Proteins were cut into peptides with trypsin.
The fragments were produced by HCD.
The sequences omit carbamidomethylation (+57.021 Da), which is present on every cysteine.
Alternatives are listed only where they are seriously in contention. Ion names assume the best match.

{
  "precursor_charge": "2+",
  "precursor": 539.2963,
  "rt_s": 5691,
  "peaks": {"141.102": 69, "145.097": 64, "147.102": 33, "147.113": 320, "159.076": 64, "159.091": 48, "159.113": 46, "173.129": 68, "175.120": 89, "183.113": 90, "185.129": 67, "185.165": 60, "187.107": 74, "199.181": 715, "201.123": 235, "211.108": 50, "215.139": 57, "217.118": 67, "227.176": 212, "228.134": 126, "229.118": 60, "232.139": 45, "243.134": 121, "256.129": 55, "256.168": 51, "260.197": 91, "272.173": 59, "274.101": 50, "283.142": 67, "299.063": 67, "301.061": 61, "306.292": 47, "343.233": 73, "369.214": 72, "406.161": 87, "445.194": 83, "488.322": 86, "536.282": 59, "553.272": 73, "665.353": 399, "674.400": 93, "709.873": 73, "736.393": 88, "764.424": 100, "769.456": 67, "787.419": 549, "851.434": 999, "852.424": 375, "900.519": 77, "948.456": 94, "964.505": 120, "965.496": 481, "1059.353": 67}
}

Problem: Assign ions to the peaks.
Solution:
y1 147.113
y2 260.197
y4 536.282
y6 736.393
y8 964.505
b2 227.176
y3-CH4SO 343.233
y7-CH4SO 787.419
a2 199.181
int DSLE 445.194

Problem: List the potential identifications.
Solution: IIDSLEM(ox)LK
Confidence: 99%

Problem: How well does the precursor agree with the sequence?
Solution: The theoretical value, m/z 539.2967, yields a relative error of -0.6 ppm.

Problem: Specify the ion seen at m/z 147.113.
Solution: Ion y1 is the peak at m/z 147.113: the last residue (K), charge 1+.